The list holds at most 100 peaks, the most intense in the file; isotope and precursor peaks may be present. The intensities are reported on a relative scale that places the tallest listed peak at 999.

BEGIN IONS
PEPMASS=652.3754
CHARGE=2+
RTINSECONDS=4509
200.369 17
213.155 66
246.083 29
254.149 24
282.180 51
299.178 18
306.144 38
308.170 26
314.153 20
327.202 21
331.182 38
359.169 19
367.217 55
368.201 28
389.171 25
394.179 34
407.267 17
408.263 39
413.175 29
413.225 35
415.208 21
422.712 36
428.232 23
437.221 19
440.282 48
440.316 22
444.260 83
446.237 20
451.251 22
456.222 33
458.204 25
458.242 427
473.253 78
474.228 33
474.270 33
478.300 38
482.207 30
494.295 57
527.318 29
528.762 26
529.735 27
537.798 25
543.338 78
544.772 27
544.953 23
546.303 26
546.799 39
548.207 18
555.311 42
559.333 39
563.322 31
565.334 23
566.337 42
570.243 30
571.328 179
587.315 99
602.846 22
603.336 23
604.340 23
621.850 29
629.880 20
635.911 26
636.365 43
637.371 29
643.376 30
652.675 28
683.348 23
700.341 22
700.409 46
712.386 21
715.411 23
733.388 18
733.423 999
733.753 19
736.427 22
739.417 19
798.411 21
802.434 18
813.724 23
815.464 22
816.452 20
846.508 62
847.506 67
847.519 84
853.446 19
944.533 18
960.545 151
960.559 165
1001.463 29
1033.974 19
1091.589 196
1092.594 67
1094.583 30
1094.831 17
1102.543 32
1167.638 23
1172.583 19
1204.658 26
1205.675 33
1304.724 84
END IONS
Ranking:
1. VLMNLPAASFIK (99%)
Mods: none | Formula: C61H102N14O15S | Calculated monoisotopic mass: 1302.7370 Da | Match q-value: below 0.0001 | Protein: Outer membrane efflux protein (Fjoh_4293, A5FBX4) | Observed mass: 1302.736 Da | Stretches of unproven order: F10-K12
Peak annotations: {"407.267": "y3", "494.295": "y4", "565.334": "y5", "636.365": "y6", "733.423": "y7", "367.217": "y7^2", "846.508": "y8", "960.545": "y9", "1091.589": "y10", "546.303": "y10^2", "1204.658": "y11", "602.846": "y11^2", "458.242": "b4", "571.328": "b5", "739.417": "b7", "715.411": "y7-H2O", "643.376": "parent-H2O^2", "282.180": "internal LPA", "306.144": "internal ASF", "587.315": "internal PAASFI", "637.371": "y6+i", "847.506": "y8+i", "1092.594": "y10+i"}

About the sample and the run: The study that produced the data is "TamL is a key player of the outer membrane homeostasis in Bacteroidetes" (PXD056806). Species sampled: Flavobacterium johnsoniae. Recorded for this sample: medium: CYE medium. The peptides result from digestion with trypsin. Recorded on timsTOF Pro.